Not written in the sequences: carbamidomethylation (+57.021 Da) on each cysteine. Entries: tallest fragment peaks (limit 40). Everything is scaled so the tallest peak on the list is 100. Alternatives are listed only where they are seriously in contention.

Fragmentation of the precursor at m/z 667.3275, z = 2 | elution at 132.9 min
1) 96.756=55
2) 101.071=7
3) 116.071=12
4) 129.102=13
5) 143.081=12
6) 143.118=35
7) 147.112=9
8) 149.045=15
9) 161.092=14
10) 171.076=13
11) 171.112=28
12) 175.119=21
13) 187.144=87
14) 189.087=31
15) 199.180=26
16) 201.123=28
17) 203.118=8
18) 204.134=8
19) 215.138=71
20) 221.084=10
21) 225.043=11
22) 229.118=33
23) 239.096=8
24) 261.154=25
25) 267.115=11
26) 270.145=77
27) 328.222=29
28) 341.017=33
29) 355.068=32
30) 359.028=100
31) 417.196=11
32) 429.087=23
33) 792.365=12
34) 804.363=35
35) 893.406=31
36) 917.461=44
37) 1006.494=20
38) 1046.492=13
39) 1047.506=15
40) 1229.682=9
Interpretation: STVEIDEDALNK
How sure: 99%
Explained intensity: 27%; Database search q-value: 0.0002; Source protein: Vesicle-fusing ATPase (TRIADDRAFT_22168, B3RRZ0); Residues: 463-474; Observed mass: 1332.640 Da
Labelled peaks: y1-H2O 129.102, y1 147.112, a2 161.092, b2-H2O 171.076, b2 189.087, y2 261.154, b3-H2O 270.145, b4 417.196, y7 804.363, y8 917.461, y9 1046.492

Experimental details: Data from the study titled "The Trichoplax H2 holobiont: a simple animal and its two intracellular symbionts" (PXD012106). The biological source of the sample is Trichoplax sp. H2. Proteins were cut into peptides with trypsin. Acquisition: HCD on Q Exactive.